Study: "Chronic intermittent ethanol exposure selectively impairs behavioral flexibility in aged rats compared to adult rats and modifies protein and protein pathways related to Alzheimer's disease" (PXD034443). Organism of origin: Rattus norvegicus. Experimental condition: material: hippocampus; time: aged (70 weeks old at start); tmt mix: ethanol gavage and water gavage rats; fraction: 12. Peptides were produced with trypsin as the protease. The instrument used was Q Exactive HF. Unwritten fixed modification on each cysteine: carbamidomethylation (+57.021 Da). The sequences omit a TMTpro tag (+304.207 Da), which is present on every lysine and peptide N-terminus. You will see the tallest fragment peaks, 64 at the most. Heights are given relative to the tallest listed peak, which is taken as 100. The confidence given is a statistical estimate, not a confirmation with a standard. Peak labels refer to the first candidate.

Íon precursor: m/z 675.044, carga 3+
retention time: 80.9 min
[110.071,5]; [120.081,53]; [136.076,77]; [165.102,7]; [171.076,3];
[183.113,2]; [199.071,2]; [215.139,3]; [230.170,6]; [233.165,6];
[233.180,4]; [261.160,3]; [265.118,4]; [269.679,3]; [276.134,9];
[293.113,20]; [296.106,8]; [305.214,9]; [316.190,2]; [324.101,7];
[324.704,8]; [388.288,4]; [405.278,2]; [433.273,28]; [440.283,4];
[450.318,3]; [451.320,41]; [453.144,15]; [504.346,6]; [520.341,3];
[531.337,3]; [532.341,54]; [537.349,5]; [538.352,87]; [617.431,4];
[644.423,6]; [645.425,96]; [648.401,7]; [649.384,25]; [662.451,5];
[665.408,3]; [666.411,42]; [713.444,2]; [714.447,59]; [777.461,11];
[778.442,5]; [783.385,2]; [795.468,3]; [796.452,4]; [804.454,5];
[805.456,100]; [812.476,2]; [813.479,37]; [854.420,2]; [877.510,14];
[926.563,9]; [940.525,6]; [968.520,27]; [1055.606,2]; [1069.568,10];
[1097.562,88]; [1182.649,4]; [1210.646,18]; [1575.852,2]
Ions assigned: 451.320 y1, 538.352 y2, 269.679 y2++, 666.411 y3, 813.479 y4, 926.563 y5, 1055.606 y6, 433.273 b1, 532.341 b2, 645.425 b3, 805.456 b4, 968.520 b5, 1097.562 b6, 1210.646 b7, 520.341 y2-H2O, 648.401 y3-H2O, 649.384 y3-NH3, 324.704 y3-H2O++, 795.468 y4-H2O, 796.452 y4-NH3, 405.278 a1, 504.346 a2, 617.431 a3, 777.461 a4, 940.525 a5, 1069.568 a6, 1182.649 a7, 233.165 int LF-CO, 261.160 int LF, 265.118 int YE-CO, 276.134 int FQ, 293.113 int YE, 296.106 int CY-CO, 324.101 int CY, 453.144 int CYE, 120.081 imm(F), 136.076 imm(Y), 305.214 cleaved tag
Best candidate: QVLCYELFQSK
Confidence: secure
PTMs: only the fixed ones
Molecular formula: C80[13C]14H149N17[15N]4O25S
Cleavages seen: 10 of 10
Protein: Serine/threonine-protein kinase MRCK alpha (Cdc42bpa, O54874)
Order not shown by the fragments: none